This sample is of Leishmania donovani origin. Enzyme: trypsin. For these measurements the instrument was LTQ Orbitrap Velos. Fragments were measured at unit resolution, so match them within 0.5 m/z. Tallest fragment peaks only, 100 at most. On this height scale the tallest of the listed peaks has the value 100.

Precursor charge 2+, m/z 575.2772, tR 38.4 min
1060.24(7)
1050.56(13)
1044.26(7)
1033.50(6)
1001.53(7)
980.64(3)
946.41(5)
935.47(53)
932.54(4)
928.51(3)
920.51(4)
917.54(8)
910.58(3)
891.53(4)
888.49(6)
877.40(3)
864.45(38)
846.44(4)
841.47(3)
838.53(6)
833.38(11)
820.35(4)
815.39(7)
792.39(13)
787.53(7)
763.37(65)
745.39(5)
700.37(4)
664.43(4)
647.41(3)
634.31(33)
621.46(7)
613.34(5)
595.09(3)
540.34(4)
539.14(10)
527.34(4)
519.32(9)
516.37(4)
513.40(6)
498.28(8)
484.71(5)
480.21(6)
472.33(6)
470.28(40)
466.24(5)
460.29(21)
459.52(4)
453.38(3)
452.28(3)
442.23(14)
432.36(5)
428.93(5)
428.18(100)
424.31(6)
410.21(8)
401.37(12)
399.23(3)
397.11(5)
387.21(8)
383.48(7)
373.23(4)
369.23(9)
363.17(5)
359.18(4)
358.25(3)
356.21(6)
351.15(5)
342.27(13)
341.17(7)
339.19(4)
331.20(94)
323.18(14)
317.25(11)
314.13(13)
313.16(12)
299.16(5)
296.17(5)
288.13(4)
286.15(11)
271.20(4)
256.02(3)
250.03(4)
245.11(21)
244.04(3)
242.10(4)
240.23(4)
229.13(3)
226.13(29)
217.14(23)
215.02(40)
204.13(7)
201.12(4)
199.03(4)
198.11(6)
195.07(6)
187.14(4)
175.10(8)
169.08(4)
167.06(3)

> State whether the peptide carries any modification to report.
None to report.

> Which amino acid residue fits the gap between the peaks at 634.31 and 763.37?
The spacing comes out at 129.06. That corresponds to glutamate (E), residue mass 129.04.

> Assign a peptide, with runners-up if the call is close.
#1 VDATEDSDLGK | 90%

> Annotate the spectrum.
y2 at 204.13; y3 at 317.25; y4 at 432.36; y5 at 519.32; y6 at 634.31; y7 at 763.37; y8 at 864.45; y9 at 935.47; y10 at 1050.56; b2 at 215.02; b3 at 286.15; b4 at 387.21; b5 at 516.37; b8 at 833.38; b9 at 946.41; y7-18 at 745.39; y8-18 at 846.44; y9-18 at 917.54; y10-17 at 1033.50; b4-18 at 369.23; b5-18 at 498.28; b6-18 at 613.34; b7-18 at 700.37; b8-18 at 815.39; b9-18 at 928.51; a4 at 359.18

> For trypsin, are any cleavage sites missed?
Missed sites: 0.

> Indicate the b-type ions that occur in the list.
b2, b3, b4, b5, b8 and b9.

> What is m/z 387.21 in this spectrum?
The peak at m/z 387.21 belongs to b4, i.e. the first 4 residues (VDAT), charge 1+.

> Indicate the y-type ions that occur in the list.
y2, y3, y4, y5, y6, y7, y8, y9 and y10.